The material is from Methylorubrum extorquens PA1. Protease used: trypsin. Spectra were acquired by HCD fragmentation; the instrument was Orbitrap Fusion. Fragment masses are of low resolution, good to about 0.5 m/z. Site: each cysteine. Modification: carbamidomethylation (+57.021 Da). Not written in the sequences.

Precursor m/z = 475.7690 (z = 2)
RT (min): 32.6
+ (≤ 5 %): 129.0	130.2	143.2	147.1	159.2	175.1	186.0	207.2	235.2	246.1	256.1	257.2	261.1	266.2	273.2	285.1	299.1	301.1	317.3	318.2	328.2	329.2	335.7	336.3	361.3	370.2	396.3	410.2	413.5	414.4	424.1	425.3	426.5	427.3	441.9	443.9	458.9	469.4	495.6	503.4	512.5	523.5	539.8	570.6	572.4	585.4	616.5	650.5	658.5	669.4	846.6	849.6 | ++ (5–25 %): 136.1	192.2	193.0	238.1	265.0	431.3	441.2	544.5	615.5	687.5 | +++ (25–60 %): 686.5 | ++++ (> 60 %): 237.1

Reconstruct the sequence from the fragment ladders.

The precursor sits at m/z 475.7690 with charge 2+, so the neutral mass is 949.523 Da.

For the y series, read from the C-terminus and start from water plus a proton (19.018):
y1 147.1: +128.1 = K/Q
y3 317.3: +170.2 = perhaps A + V, or G + L/I (order unknown)
y4 431.3: +114.0 = N
y5 544.5: +113.2 = L/I
y6 615.5: +71.0 = A
y7 686.5: +71.0 = A
y8 849.6: +163.1 = Y
Remainder from the last y ion to MH+: 100.9 = T

For the b series, read from the N-terminus and start from a proton (1.007):
b2 265.0: +264.0 = perhaps T + Y (order unknown)
b3 336.3: +71.3 = A

The steps fix TYAALN<gap 170.2>(K/Q), where a mass stands for residues that they leave open. Each L may be isoleucine.

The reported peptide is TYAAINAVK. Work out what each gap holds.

The gap of 170.2 is AV, calculated 170.106.
Its calculated mass is 949.523 Da, and the precursor gives 949.523.

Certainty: 99%
Ions assigned:
237.1 a2
686.5 y7
265.0 b2
615.5 y6
136.1 Imm-Y
544.5 y5
431.3 y4
336.3 b3
317.3 y3
147.1 y1
616.5 y6 13C
849.6 y8